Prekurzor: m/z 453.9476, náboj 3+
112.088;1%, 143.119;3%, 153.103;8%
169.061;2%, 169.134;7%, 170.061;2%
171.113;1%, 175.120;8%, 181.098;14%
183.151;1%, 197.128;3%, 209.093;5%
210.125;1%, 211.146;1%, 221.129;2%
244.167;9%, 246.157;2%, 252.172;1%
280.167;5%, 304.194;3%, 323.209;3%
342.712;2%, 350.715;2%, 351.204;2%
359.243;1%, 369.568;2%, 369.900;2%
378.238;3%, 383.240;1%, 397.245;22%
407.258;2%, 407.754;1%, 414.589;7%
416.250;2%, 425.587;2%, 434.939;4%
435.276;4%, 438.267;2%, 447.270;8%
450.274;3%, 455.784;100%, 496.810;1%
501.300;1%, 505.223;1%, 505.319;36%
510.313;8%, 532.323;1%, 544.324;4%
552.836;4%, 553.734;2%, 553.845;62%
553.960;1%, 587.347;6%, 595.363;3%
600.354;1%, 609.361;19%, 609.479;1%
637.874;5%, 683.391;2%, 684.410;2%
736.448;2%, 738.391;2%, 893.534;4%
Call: GLT(-h2o)PVPIRGQIAR, 90%
Mass error: +4.6 ppm
Intensity explained: 76%
Bond coverage: 11 of 12
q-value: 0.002
Fragment ions: 175.120 is y1, 246.157 is y2, 359.243 is y3, 544.324 is y5, 350.715 is y6 2+, 407.258 is y7 2+, 455.784 is y8 2+, 505.319 is y9 2+, 553.845 is y10 2+, 369.568 is y10 3+, 595.363 is y11 2+, 397.245 is y11 3+, 434.939 is y12 3+, 171.113 is b2, 351.204 is b4, 450.274 is b5, 501.300 is b10 2+, 683.391 is y6-NH3, 893.534 is y8-NH3, 447.270 is y8-NH3 2+, 496.810 is y9-NH3 2+, 153.103 is b2-H2O, 143.119 is a2, 323.209 is a4, 169.134 is internal LT(-h2o)-CO, 181.098 is internal T(-h2o)P, 183.151 is internal PI-CO, 197.128 is internal LT(-h2o), 211.146 is internal PI, 280.167 is internal T(-h2o)PV, 112.088 is imm. R-NH3, 369.900 is y10 3+ M+1, 435.276 is y12 3+ M+1

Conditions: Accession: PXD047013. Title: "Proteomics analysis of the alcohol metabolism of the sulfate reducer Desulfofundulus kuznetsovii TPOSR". Organism: Desulfofundulus sp. TPOSR. Experimental condition: strain: TPOSR (DSM 110707); genome: GCF_011393055.1; material: cells; treatment: lactate (20 mM) as electron donor; time: mid-exponential phase. The digestion used trypsin. Fragmentation: HCD; instrument: Orbitrap Exploris 480.